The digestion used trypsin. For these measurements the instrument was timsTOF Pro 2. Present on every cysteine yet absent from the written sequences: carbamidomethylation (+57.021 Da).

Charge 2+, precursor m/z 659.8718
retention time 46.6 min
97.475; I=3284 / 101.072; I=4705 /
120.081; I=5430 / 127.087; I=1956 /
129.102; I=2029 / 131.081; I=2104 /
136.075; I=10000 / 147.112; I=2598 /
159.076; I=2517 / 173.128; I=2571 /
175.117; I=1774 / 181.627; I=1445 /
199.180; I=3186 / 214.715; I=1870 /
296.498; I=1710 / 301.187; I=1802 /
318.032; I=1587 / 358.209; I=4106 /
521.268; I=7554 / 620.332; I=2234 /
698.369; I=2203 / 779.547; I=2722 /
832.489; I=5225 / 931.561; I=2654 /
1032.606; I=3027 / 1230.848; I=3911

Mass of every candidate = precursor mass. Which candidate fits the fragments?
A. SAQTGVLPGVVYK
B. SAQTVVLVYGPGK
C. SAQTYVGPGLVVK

B, sequence SAQTVVLVYGPGK. b and y ions that find a matching peak: 4 for A, 9 for B and 4 for C.

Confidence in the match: 99%
What each peak is:
ion	m/z
imm. Q	101.07
y1-H2O+	129.10
a2+	131.08
imm. Y	136.08
y1+	147.11
b2+	159.08
y3+	301.19
y4+	358.21
y5+	521.27
y6+	620.33
y8+	832.49
y9+	931.56
y10+	1032.61